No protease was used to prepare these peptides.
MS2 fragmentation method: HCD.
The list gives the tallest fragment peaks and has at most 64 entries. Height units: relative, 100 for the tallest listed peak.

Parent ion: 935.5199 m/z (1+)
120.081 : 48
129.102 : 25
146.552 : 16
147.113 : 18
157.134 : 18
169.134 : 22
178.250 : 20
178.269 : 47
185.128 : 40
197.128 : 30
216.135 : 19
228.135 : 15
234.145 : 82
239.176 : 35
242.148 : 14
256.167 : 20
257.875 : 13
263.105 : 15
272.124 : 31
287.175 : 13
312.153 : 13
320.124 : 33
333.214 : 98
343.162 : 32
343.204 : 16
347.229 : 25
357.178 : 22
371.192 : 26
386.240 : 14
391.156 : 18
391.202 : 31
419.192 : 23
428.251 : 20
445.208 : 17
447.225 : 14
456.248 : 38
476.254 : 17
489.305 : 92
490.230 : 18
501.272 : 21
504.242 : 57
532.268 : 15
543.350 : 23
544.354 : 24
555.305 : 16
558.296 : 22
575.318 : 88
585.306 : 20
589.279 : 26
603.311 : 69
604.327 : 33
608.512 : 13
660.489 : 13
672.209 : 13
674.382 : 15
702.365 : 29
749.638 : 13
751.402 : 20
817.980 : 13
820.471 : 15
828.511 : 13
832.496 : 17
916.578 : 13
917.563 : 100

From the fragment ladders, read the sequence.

Charge 1+ and m/z 935.5199 put the neutral mass of the precursor at 934.513 Da.

y-ion ladder, read starting at the C-terminus, from H2O plus a proton (19.018):
y1 147.113: +128.095 = K
y2 234.145: +87.032 = S
y3 333.214: +99.069 = V
y(n) 489.305: +156.091 = a gap (could be R, or G + V, in either order)
y(n) 604.327: +115.022 = D
y(n) 751.402: +147.075 = F
Subtract the last y ion from the whole peptide (MH+): 184.12 = a gap (could be A + L/I, in either order)

The b-ion series, read from the N-terminus, with a start of 1.007 (one proton):
b2 185.128: +184.121 = a gap (could be A + L/I, in either order)
b4 447.225: +262.097 = a gap (could be D + F, or M + M, in either order)
b5 504.242: +57.017 = G
b6 603.311: +99.069 = V
Last b -> MH+ - H2O (whole peptide): 314.20 = an open gap

These singly charged ions give only part of the sequence: [184.121 Da]FDGVVSK.

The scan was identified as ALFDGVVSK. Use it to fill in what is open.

AL accounts for the 184.121 gap (calc. 184.121).
Calculated mass 934.512 Da; observed 934.513 Da.

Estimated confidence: 0.99
Assignments: 120.08 = Imm-F, 129.10 = y1-H2O, 147.11 = y1, 157.13 = a2, 185.13 = b2, 216.14 = y2-H2O, 234.15 = y2, 256.17 = GVV internal, 272.12 = DGV internal, 320.12 = FDG internal, 333.21 = y3, 371.19 = DGVV internal, 419.19 = FDGV internal, 447.23 = b4, 476.25 = a5, 489.31 = y5, 504.24 = b5, 575.32 = a6, 585.31 = b6-H2O, 603.31 = b6, 604.33 = y6, 751.40 = y7